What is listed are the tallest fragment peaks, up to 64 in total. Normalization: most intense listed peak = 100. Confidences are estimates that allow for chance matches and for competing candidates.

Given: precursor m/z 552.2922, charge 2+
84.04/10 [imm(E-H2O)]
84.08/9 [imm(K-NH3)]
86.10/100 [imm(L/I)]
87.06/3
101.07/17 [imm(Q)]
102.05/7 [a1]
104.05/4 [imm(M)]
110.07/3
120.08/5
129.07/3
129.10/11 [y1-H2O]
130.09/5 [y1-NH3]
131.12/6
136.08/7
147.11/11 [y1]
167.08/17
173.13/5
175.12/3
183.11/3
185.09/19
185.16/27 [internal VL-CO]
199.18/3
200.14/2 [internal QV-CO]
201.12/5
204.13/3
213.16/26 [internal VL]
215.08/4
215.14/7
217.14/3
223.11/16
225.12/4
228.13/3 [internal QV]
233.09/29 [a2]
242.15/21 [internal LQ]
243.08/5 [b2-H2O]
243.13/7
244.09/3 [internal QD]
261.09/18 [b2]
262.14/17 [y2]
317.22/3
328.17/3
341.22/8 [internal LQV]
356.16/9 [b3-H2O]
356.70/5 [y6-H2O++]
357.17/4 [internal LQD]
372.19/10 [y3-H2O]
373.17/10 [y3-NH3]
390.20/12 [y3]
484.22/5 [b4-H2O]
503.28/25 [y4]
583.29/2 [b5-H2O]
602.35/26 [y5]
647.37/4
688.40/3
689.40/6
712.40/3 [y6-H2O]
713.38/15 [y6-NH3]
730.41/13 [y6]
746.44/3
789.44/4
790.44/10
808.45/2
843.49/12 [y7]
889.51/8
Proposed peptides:
* EMLQVLQDK - 99%
Molecular formula: C47H82N12O16S; Calculated monoisotopic mass: 1102.5692 Da; Share of listed intensity explained: 74%; Bonds covered: 7 of 8; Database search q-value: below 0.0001; Order not fixed by the main ion series: E1-M2

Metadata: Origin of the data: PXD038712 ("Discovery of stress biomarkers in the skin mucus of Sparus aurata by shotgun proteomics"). The origin of the sample is Sparus aurata. Sample conditions: material: skin mucus; treatment: hypoxia. Cleavage enzyme: trypsin. The measurements were made on Q Exactive.